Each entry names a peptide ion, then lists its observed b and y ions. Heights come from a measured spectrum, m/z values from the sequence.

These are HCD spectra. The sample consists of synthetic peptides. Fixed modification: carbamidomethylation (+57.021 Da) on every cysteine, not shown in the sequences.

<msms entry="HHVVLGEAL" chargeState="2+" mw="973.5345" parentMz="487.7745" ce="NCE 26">
<peakList>
<peak mz="132.102" intensity="430" label="y(1)"/>
<peak mz="203.139" intensity="540" label="y(2)"/>
<peak mz="237.135" intensity="30" label="b(4)^2"/>
<peak mz="275.125" intensity="150" label="b(2)"/>
<peak mz="293.677" intensity="40" label="b(5)^2"/>
<peak mz="322.187" intensity="90" label="b(6)^2"/>
<peak mz="332.182" intensity="20" label="y(3)"/>
<peak mz="374.194" intensity="110" label="b(3)"/>
<peak mz="386.709" intensity="620" label="b(7)^2"/>
<peak mz="389.203" intensity="30" label="y(4)"/>
<peak mz="422.227" intensity="280" label="b(8)^2"/>
<peak mz="473.262" intensity="330" label="b(4)"/>
<peak mz="502.287" intensity="30" label="y(5)"/>
<peak mz="586.346" intensity="410" label="b(5)"/>
<peak mz="643.367" intensity="210" label="b(6)"/>
<peak mz="772.410" intensity="1000" label="b(7)"/>
<peak mz="843.447" intensity="600" label="b(8)"/>
</peakList>
</msms>

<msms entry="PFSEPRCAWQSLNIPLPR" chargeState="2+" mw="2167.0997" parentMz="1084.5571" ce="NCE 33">
<peakList>
<peak mz="175.119" intensity="80" label="y(1)"/>
<peak mz="245.128" intensity="60" label="b(2)"/>
<peak mz="272.172" intensity="130" label="y(2)"/>
<peak mz="332.160" intensity="60" label="b(3)"/>
<peak mz="385.256" intensity="10" label="y(3)"/>
<peak mz="461.203" intensity="60" label="b(4)"/>
<peak mz="482.309" intensity="230" label="y(4)"/>
<peak mz="595.393" intensity="50" label="y(5)"/>
<peak mz="630.285" intensity="40" label="b(10)^2"/>
<peak mz="673.801" intensity="40" label="b(11)^2"/>
<peak mz="709.436" intensity="40" label="y(6)"/>
<peak mz="714.357" intensity="40" label="b(6)"/>
<peak mz="787.364" intensity="70" label="b(13)^2"/>
<peak mz="822.520" intensity="20" label="y(7)"/>
<peak mz="843.906" intensity="30" label="b(14)^2"/>
<peak mz="854.459" intensity="1000" label="y(14)^2"/>
<peak mz="874.388" intensity="10" label="b(7)"/>
<peak mz="909.552" intensity="70" label="y(8)"/>
<peak mz="945.425" intensity="30" label="b(8)"/>
<peak mz="962.497" intensity="30" label="y(16)^2"/>
<peak mz="1036.031" intensity="20" label="y(17)^2"/>
<peak mz="1037.610" intensity="60" label="y(9)"/>
<peak mz="1131.504" intensity="30" label="b(9)"/>
<peak mz="1223.690" intensity="60" label="y(10)"/>
<peak mz="1259.563" intensity="20" label="b(10)"/>
<peak mz="1294.727" intensity="50" label="y(11)"/>
<peak mz="1346.595" intensity="20" label="b(11)"/>
<peak mz="1454.757" intensity="80" label="y(12)"/>
<peak mz="1573.722" intensity="60" label="b(13)"/>
<peak mz="1686.806" intensity="60" label="b(14)"/>
<peak mz="1896.943" intensity="20" label="b(16)"/>
</peakList>
</msms>

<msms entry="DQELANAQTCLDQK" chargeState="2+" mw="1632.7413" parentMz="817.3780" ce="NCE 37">
<peakList>
<peak mz="147.113" intensity="80" label="y(1)"/>
<peak mz="244.093" intensity="1000" label="b(2)"/>
<peak mz="275.171" intensity="190" label="y(2)"/>
<peak mz="373.135" intensity="650" label="b(3)"/>
<peak mz="390.198" intensity="190" label="y(3)"/>
<peak mz="486.219" intensity="120" label="b(4)"/>
<peak mz="503.282" intensity="130" label="y(4)"/>
<peak mz="557.257" intensity="20" label="b(5)"/>
<peak mz="663.313" intensity="190" label="y(5)"/>
<peak mz="671.299" intensity="30" label="b(6)"/>
<peak mz="742.337" intensity="30" label="b(7)"/>
<peak mz="764.361" intensity="280" label="y(6)"/>
<peak mz="892.419" intensity="80" label="y(7)"/>
<peak mz="963.456" intensity="190" label="y(8)"/>
<peak mz="1077.499" intensity="170" label="y(9)"/>
<peak mz="1148.536" intensity="170" label="y(10)"/>
<peak mz="1261.620" intensity="50" label="y(11)"/>
</peakList>
</msms>

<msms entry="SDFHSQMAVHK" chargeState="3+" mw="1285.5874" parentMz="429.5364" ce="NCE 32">
<peakList>
<peak mz="142.589" intensity="10" label="y(2)^2"/>
<peak mz="147.113" intensity="360" label="y(1)"/>
<peak mz="192.124" intensity="30" label="y(3)^2"/>
<peak mz="203.066" intensity="410" label="b(2)"/>
<peak mz="227.642" intensity="30" label="y(4)^2"/>
<peak mz="244.100" intensity="20" label="b(4)^2"/>
<peak mz="284.172" intensity="1000" label="y(2)"/>
<peak mz="293.163" intensity="20" label="y(5)^2"/>
<peak mz="351.646" intensity="20" label="b(6)^2"/>
<peak mz="383.240" intensity="310" label="y(3)"/>
<peak mz="400.708" intensity="10" label="y(7)^2"/>
<peak mz="454.277" intensity="540" label="y(4)"/>
<peak mz="469.237" intensity="480" label="y(8)^2"/>
<peak mz="487.194" intensity="220" label="b(4)"/>
<peak mz="542.771" intensity="210" label="y(9)^2"/>
<peak mz="574.226" intensity="100" label="b(5)"/>
<peak mz="585.318" intensity="300" label="y(5)"/>
<peak mz="600.285" intensity="210" label="y(10)^2"/>
<peak mz="702.284" intensity="260" label="b(6)"/>
<peak mz="713.376" intensity="80" label="y(6)"/>
<peak mz="800.408" intensity="620" label="y(7)"/>
<peak mz="833.325" intensity="80" label="b(7)"/>
<peak mz="904.362" intensity="50" label="b(8)"/>
<peak mz="937.467" intensity="50" label="y(8)"/>
<peak mz="1003.430" intensity="20" label="b(9)"/>
</peakList>
</msms>

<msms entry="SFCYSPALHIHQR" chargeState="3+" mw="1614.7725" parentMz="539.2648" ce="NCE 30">
<peakList>
<peak mz="175.119" intensity="180" label="y(1)"/>
<peak mz="235.108" intensity="250" label="b(2)"/>
<peak mz="277.164" intensity="30" label="y(4)^2"/>
<peak mz="303.178" intensity="100" label="y(2)"/>
<peak mz="345.693" intensity="80" label="y(5)^2"/>
<peak mz="395.138" intensity="140" label="b(3)"/>
<peak mz="402.235" intensity="110" label="y(6)^2"/>
<peak mz="437.754" intensity="40" label="y(7)^2"/>
<peak mz="440.236" intensity="400" label="y(3)"/>
<peak mz="486.280" intensity="990" label="y(8)^2"/>
<peak mz="529.796" intensity="820" label="y(9)^2"/>
<peak mz="553.320" intensity="280" label="y(4)"/>
<peak mz="611.328" intensity="540" label="y(10)^2"/>
<peak mz="690.379" intensity="460" label="y(5)"/>
<peak mz="691.343" intensity="1000" label="y(11)^2"/>
<peak mz="803.464" intensity="120" label="y(6)"/>
<peak mz="874.501" intensity="80" label="y(7)"/>
<peak mz="971.553" intensity="340" label="y(8)"/>
<peak mz="1058.585" intensity="130" label="y(9)"/>
</peakList>
</msms>

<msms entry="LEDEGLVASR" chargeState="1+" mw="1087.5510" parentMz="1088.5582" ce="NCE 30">
<peakList>
<peak mz="175.119" intensity="230" label="y(1)"/>
<peak mz="262.151" intensity="40" label="y(2)"/>
<peak mz="333.188" intensity="60" label="y(3)"/>
<peak mz="358.161" intensity="30" label="b(3)"/>
<peak mz="432.257" intensity="40" label="y(4)"/>
<peak mz="544.225" intensity="120" label="b(5)"/>
<peak mz="602.362" intensity="430" label="y(6)"/>
<peak mz="657.309" intensity="100" label="b(6)"/>
<peak mz="731.405" intensity="1000" label="y(7)"/>
<peak mz="756.377" intensity="60" label="b(7)"/>
<peak mz="827.415" intensity="30" label="b(8)"/>
<peak mz="846.432" intensity="310" label="y(8)"/>
</peakList>
</msms>

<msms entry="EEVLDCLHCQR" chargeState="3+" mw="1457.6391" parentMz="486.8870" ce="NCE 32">
<peakList>
<peak mz="175.119" intensity="210" label="y(1)"/>
<peak mz="259.092" intensity="110" label="b(2)"/>
<peak mz="300.637" intensity="240" label="y(4)^2"/>
<peak mz="303.178" intensity="110" label="y(2)"/>
<peak mz="357.179" intensity="120" label="y(5)^2"/>
<peak mz="437.195" intensity="520" label="y(6)^2"/>
<peak mz="463.208" intensity="520" label="y(3)"/>
<peak mz="494.708" intensity="1000" label="y(7)^2"/>
<peak mz="551.250" intensity="880" label="y(8)^2"/>
<peak mz="600.267" intensity="780" label="y(4)"/>
<peak mz="600.784" intensity="220" label="y(9)^2"/>
<peak mz="713.351" intensity="300" label="y(5)"/>
<peak mz="873.382" intensity="170" label="y(6)"/>
<peak mz="988.409" intensity="260" label="y(7)"/>
<peak mz="1101.493" intensity="40" label="y(8)"/>
</peakList>
</msms>

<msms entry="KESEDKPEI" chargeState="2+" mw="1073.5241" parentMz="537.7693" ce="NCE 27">
<peakList>
<peak mz="132.102" intensity="36" label="y(1)"/>
<peak mz="258.145" intensity="96" label="b(2)"/>
<peak mz="261.145" intensity="48" label="y(2)"/>
<peak mz="358.197" intensity="699" label="y(3)"/>
<peak mz="407.701" intensity="60" label="b(7)^2"/>
<peak mz="472.222" intensity="530" label="b(8)^2"/>
<peak mz="474.219" intensity="96" label="b(4)"/>
<peak mz="486.292" intensity="181" label="y(4)"/>
<peak mz="589.246" intensity="349" label="b(5)"/>
<peak mz="601.319" intensity="145" label="y(5)"/>
<peak mz="717.341" intensity="602" label="b(6)"/>
<peak mz="730.362" intensity="84" label="y(6)"/>
<peak mz="814.394" intensity="72" label="b(7)"/>
<peak mz="817.394" intensity="1000" label="y(7)"/>
<peak mz="943.437" intensity="48" label="b(8)"/>
<peak mz="946.436" intensity="952" label="y(8)"/>
</peakList>
</msms>

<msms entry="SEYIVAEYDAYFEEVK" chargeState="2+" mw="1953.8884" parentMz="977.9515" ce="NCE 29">
<peakList>
<peak mz="147.113" intensity="30" label="y(1)"/>
<peak mz="217.082" intensity="400" label="b(2)"/>
<peak mz="246.181" intensity="40" label="y(2)"/>
<peak mz="375.224" intensity="40" label="y(3)"/>
<peak mz="380.145" intensity="1000" label="b(3)"/>
<peak mz="493.229" intensity="350" label="b(4)"/>
<peak mz="504.266" intensity="130" label="y(4)"/>
<peak mz="592.298" intensity="80" label="b(5)"/>
<peak mz="651.335" intensity="210" label="y(5)"/>
<peak mz="663.335" intensity="20" label="b(6)"/>
<peak mz="792.377" intensity="40" label="b(7)"/>
<peak mz="814.398" intensity="120" label="y(6)"/>
<peak mz="885.435" intensity="180" label="y(7)"/>
<peak mz="1000.462" intensity="250" label="y(8)"/>
<peak mz="1163.526" intensity="410" label="y(9)"/>
<peak mz="1292.568" intensity="440" label="y(10)"/>
<peak mz="1363.605" intensity="940" label="y(11)"/>
<peak mz="1462.674" intensity="600" label="y(12)"/>
<peak mz="1575.758" intensity="110" label="y(13)"/>
</peakList>
</msms>

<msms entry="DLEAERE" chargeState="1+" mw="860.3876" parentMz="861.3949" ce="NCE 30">
<peakList>
<peak mz="229.118" intensity="150" label="b(2)"/>
<peak mz="304.162" intensity="260" label="y(2)"/>
<peak mz="358.161" intensity="200" label="b(3)"/>
<peak mz="429.198" intensity="160" label="b(4)"/>
<peak mz="504.241" intensity="440" label="y(4)"/>
<peak mz="714.342" intensity="200" label="b(6)"/>
<peak mz="746.368" intensity="1000" label="y(6)"/>
</peakList>
</msms>